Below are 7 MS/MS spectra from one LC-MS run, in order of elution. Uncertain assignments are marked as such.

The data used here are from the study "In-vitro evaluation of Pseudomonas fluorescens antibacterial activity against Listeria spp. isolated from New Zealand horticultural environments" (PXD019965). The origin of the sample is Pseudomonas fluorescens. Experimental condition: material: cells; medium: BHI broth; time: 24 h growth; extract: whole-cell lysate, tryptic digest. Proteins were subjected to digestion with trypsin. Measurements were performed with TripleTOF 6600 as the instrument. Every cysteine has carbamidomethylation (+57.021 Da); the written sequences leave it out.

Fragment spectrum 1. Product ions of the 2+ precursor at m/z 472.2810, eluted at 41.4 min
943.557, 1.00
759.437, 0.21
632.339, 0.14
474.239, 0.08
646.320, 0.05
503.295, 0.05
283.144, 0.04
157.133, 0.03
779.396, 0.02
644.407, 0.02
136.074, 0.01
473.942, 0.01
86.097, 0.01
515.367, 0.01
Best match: AIDELVKR
Confidence in the match: very likely, 85%
Close rivals: ALDEIVKR (long shot, 5%)
The sequence fits with Ile and with Leu.
Error: -2.5 ppm | Order not shown by the fragments: A1-I2, L5-R8
Ion assignments for the leading candidate:
m/z 86.097: immonium L/I
m/z 157.133: a2
m/z 515.367: y4
m/z 644.407: y5
m/z 759.437: y6
m/z 943.557: precursor

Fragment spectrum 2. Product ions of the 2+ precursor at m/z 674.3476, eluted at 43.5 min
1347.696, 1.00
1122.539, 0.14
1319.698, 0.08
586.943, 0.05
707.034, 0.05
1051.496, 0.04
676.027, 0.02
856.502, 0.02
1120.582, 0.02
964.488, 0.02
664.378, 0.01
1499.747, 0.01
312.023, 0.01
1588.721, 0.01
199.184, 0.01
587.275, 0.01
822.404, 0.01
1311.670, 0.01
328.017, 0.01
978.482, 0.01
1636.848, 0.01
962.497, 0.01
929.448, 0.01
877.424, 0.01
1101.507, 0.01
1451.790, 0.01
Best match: no confident match

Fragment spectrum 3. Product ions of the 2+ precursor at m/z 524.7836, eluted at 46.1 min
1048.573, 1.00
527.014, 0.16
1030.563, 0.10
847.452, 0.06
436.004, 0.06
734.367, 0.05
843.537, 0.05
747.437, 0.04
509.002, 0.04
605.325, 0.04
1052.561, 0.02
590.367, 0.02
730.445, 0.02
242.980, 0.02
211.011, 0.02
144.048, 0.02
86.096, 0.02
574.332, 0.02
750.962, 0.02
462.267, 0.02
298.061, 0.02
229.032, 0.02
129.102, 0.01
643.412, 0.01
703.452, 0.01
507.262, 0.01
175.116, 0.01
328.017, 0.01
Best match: ESEIKAMLK
Confidence in the match: likely, 75%
Close rivals: other (long shot, 25%)
Ion assignments:
m/z 86.096: immonium L/I
m/z 129.102: y1-18
m/z 462.267: y4
m/z 590.367: y5
m/z 703.452: y6
m/z 1048.573: precursor

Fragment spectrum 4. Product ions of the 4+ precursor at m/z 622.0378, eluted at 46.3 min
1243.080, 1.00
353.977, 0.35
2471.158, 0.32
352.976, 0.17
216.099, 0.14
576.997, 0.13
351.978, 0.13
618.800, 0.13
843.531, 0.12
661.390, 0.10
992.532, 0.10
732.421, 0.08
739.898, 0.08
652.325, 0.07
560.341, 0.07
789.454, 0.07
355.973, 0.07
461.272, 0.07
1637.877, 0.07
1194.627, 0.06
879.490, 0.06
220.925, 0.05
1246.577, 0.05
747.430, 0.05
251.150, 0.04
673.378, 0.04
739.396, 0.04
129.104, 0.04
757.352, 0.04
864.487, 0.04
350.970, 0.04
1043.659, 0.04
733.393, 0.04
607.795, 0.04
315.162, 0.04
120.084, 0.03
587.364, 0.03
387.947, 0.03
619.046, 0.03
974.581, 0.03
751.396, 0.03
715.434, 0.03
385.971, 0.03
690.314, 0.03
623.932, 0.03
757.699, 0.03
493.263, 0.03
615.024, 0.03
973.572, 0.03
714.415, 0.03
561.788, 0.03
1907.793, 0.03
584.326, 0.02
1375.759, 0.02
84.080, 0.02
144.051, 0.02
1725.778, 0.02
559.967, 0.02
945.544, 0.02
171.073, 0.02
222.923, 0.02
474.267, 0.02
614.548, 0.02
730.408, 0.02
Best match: none found

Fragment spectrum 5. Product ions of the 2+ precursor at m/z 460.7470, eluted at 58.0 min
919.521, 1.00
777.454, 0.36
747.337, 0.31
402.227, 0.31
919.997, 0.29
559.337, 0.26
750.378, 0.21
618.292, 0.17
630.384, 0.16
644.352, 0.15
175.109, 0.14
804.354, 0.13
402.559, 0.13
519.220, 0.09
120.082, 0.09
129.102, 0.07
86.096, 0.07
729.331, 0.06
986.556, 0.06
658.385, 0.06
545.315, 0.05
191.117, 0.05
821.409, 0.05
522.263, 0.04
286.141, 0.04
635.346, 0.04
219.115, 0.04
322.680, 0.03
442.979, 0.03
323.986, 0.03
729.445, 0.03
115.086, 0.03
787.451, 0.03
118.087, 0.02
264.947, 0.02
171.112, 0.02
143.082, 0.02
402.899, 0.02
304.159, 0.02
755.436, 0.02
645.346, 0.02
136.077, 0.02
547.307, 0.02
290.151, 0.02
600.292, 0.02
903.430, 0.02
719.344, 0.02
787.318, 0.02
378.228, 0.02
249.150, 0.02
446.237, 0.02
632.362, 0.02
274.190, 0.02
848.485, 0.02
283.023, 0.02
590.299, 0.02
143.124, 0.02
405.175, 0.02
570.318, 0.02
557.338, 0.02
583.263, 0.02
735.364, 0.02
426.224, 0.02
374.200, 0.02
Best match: VADLFEAR
Confidence in the match: toss-up, 50%
Close rivals: other (toss-up, 50%)
Ion assignments:
m/z 86.096: immonium L/I
m/z 120.082: immonium F
m/z 171.112: b2
m/z 286.141: b3
m/z 522.263: y4
m/z 635.346: y5
m/z 750.378: y6
m/z 821.409: y7

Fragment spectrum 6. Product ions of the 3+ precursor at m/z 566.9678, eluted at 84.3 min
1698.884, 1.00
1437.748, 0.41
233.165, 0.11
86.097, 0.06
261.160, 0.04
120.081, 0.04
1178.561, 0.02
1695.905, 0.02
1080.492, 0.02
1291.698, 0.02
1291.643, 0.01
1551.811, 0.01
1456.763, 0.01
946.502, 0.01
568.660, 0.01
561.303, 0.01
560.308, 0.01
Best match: unassigned

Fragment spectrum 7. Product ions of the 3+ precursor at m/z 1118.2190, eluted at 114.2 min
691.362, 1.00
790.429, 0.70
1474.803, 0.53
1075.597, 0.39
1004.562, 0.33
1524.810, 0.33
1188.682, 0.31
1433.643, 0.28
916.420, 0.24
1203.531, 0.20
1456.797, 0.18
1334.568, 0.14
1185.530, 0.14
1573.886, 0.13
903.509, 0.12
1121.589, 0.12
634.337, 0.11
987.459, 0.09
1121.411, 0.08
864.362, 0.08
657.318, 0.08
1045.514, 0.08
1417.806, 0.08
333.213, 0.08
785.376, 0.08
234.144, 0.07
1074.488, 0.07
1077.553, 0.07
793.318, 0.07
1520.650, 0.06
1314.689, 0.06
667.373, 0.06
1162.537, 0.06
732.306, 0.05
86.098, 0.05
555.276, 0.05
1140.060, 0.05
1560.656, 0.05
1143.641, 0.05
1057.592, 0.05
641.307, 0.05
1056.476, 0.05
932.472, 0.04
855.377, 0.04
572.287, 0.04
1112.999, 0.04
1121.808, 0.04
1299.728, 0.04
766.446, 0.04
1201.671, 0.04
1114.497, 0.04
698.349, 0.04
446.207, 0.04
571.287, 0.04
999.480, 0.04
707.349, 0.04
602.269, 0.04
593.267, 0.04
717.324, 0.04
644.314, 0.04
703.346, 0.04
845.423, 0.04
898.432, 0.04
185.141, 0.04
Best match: AIEQQSQMASEMVSGMAVGTQLATLVGSDVVSK
Confidence in the match: near certain, 99%
Error: -0.3 ppm | Order not shown by the fragments: A1-S6, S14-A17, G19-Q21, S28-V30, S32-K33
Ion assignments:
m/z 86.098: immonium L/I
m/z 234.144: y2
m/z 333.213: y3
m/z 634.337: y6
m/z 657.318: b6
m/z 691.362: y7
m/z 785.376: b7
m/z 790.429: y8
m/z 903.509: y9
m/z 916.420: b8
m/z 987.459: b9
m/z 1004.562: y10
m/z 1056.476: b10-18
m/z 1057.592: y11-18
m/z 1074.488: b10
m/z 1075.597: y11
m/z 1185.530: b11-18
m/z 1188.682: y12
m/z 1203.531: b11
m/z 1334.568: b12
m/z 1433.643: b13
m/z 1456.797: y15-18
m/z 1474.803: y15
m/z 1560.656: b15-17
m/z 1573.886: y16